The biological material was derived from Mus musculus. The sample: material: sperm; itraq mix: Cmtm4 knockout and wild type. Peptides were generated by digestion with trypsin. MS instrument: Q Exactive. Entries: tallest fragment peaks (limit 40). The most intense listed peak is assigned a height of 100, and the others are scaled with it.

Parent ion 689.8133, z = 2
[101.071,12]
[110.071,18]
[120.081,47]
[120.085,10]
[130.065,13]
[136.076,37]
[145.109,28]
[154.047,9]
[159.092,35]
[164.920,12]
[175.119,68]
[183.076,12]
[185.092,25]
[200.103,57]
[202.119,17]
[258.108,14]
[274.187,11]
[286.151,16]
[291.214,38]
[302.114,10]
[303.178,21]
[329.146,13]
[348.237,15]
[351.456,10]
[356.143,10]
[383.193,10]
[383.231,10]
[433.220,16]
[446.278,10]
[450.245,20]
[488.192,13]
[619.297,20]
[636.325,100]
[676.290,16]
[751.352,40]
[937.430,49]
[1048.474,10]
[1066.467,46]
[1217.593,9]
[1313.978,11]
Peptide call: [Acetyl]-AAQEWDWFQR
Confidence: very high
PTMs: acetylation on the N-terminus
Bond coverage: 8 of 9
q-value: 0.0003
Taxon: Mus musculus
Order not shown by the fragments: A1-A2
Ion assignments: {"y4": 636.325, "y1": 175.119, "internal AQ": 200.103, "y6": 937.430, "imm F": 120.081, "y7": 1066.467, "y5": 751.352, "imm W": 159.092, "b2": 185.092, "y2": 303.178, "y3": 450.245, "y4-NH3": 619.297, "y2-NH3": 286.151, "y3-NH3": 433.220, "internal QE": 258.108, "internal WDW": 488.192, "internal AQE": 329.146, "imm Q": 101.071, "internal WD": 302.114}